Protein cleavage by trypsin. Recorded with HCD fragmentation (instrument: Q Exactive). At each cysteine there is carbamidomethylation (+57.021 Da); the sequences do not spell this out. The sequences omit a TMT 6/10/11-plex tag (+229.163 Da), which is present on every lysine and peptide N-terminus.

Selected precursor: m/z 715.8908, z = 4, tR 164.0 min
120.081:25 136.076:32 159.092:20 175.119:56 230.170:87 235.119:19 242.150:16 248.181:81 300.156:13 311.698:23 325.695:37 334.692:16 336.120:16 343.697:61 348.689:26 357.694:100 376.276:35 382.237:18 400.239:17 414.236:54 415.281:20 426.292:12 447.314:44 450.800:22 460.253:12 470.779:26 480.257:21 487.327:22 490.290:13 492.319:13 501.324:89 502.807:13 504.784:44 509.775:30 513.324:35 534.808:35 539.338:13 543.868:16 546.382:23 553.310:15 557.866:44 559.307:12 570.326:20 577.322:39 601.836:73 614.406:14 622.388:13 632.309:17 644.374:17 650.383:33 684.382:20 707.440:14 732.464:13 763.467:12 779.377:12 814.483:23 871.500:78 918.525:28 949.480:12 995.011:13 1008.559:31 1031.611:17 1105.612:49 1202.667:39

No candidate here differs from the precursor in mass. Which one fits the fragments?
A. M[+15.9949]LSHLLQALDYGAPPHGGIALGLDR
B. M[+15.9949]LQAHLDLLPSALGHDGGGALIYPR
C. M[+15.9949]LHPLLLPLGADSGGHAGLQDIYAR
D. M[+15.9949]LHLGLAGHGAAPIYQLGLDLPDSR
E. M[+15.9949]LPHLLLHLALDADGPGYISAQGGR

Answer: A, M[+15.9949]LSHLLQALDYGAPPHGGIALGLDR. A count of matched b and y ions gives 19 for A, 3 for B, 2 for C, 2 for D and 2 for E.

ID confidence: 99%
Peaks accounted for:
175.12 → y1
460.25 → y4
644.37 → y6
814.48 → y8
871.50 → y9
1008.56 → y10
504.78 → y10^2
1105.61 → y11
553.31 → y11^2
1202.67 → y12
601.84 → y12^2
490.29 → b2
577.32 → b3
357.69 → b4^2
414.24 → b5^2
470.78 → b6^2
534.81 → b7^2
570.33 → b8^2
684.38 → b10^2
426.29 → b2-CH4SO
513.32 → b3-CH4SO
559.31 → b3-H2O
650.38 → b4-CH4SO
348.69 → b4-H2O^2
763.47 → b5-CH4SO
235.12 → PH internal
242.15 → LQ internal
300.16 → ALD internal
336.12 → DYG internal
136.08 → imm(Y)
230.17 → cleaved tag